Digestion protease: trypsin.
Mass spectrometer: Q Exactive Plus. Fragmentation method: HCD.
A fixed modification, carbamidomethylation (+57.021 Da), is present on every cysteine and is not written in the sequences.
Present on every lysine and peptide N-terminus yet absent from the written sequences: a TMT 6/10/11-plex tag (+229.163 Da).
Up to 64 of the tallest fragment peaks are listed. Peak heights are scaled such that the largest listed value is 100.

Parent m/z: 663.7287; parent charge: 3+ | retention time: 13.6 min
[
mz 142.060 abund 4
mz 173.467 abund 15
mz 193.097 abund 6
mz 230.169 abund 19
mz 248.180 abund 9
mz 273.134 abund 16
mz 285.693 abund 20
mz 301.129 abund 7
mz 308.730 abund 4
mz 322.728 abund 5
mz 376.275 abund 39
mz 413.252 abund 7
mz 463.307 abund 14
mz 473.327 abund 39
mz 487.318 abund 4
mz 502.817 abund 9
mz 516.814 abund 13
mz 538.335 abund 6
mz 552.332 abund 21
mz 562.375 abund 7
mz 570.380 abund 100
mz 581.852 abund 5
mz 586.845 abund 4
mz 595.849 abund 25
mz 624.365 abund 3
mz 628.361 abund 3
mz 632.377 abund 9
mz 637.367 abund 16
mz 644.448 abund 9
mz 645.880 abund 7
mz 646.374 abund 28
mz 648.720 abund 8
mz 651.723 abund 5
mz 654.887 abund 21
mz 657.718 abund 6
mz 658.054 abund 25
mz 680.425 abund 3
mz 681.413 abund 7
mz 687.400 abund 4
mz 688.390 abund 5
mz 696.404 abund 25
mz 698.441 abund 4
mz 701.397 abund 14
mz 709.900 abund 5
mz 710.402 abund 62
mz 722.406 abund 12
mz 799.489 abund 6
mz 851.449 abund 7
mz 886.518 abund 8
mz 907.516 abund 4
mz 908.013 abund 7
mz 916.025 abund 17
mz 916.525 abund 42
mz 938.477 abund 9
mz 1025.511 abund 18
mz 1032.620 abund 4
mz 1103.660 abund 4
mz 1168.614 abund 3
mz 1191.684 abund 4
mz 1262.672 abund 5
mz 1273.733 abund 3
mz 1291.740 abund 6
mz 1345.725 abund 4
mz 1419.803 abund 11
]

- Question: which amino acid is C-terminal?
  K, that is, lysine.

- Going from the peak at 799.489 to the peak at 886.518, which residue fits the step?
  Gap: 87.029 | Match: serine (S) | Residue mass: 87.032

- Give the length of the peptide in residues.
  Residues: 13.

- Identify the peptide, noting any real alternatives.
  * GKPGSFASTQPPK [0.99]

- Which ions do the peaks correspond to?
  376.28 is y1 | 473.33 is y2 | 570.38 is y3 | 285.69 is y3 2+ | 698.44 is y4 | 799.49 is y5 | 886.52 is y6 | 1345.73 is y11 | 644.45 is b2 | 322.73 is b2 2+ | 1032.62 is b6 | 516.81 is b6 2+ | 1103.66 is b7 | 552.33 is b7 2+ | 595.85 is b8 2+ | 1291.74 is b9 | 646.37 is b9 2+ | 1419.80 is b10 | 710.40 is b10 2+ | 680.43 is y4-H2O | 681.41 is y4-NH3 | 586.85 is b8-H2O 2+ | 1273.73 is b9-H2O | 637.37 is b9-H2O 2+ | 701.40 is b10-H2O 2+ | 657.72 is parent-H2O 3+ | 658.05 is parent-NH3 3+ | 230.17 is cleaved tag

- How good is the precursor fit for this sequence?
  The computed m/z is 663.7294; the error is therefore -1.0 ppm.